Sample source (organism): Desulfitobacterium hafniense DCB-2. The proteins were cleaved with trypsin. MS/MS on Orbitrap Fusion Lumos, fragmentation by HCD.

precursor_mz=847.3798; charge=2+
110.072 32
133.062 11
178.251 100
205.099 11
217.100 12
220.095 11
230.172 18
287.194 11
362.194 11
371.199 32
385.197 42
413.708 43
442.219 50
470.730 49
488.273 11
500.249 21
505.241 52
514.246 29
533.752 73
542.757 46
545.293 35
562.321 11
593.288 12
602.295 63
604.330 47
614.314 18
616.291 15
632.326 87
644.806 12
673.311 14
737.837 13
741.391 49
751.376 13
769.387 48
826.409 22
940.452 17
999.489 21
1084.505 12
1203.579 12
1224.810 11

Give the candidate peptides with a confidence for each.
(tmt)-GGSGGSHGGGSGFGGESGG (confident)

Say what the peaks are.
110.07 imm(H) | 133.06 y2 | 205.10 internal GF | 220.10 y3 | 230.17 tag ion | 287.19 b1 | 442.22 b9++ | 470.73 b10++ | 488.27 b4 | 505.24 b11-H2O++ | 514.25 b11++ | 533.75 b12-H2O++ | 542.76 b12++ | 545.29 b5 | 604.33 a6 | 614.31 b6-H2O | 616.29 b13++ | 632.33 b6 | 644.81 b14++ | 673.31 b15++ | 737.84 b16++ | 741.39 a7 | 751.38 b7-H2O | 769.39 b7 | 826.41 b8 | 940.45 b10 | 1084.51 b12